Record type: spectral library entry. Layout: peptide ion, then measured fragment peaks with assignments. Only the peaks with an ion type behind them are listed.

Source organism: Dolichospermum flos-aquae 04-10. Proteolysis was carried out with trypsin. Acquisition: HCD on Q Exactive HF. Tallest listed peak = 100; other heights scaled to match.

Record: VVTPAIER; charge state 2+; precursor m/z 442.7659
[
* 141.103,"6" int PA-CO
* 158.093,"5" y1-NH3
* 169.098,"12" int PA
* 171.150,"100" a2
* 175.120,"34" y1
* 199.145,"56" b2
* 201.124,"10" int VT
* 243.135,"5" int IE
* 270.146,"6" int TPA
* 282.182,"5" b3-H2O
* 293.173,"19" y5++
* 300.193,"7" b3
* 304.163,"9" y2
* 400.221,"5" y3-NH3
* 417.247,"17" y3
* 488.285,"35" y4
* 568.312,"7" y5-NH3
* 585.338,"98" y5
* 668.376,"4" y6-H2O
* 686.386,"70" y6
* 767.445,"5" y7-H2O
* 785.456,"10" y7
]
Assignment confidence: confident, 99%

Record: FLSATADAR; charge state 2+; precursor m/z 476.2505
[
* 120.082,"100" imm(F)
* 131.082,"2" int SA-CO
* 158.093,"4" y1-NH3
* 159.077,"3" int SA
* 173.093,"2" int AT
* 173.129,"4" int LS-CO
* 175.120,"14" y1
* 201.124,"4" int LS
* 229.131,"3" y2-NH3
* 233.166,"47" a2
* 246.157,"51" y2
* 260.125,"3" int SAT
* 261.161,"7" b2
* 288.120,"2" int TAD
* 330.184,"3" b3-H2O
* 361.183,"3" y3
* 432.223,"4" y4
* 533.270,"10" y5
* 604.307,"9" y6
* 673.326,"4" y7-H2O
* 691.340,"60" y7
* 804.424,"6" y8
]
Assignment confidence: confident, 99%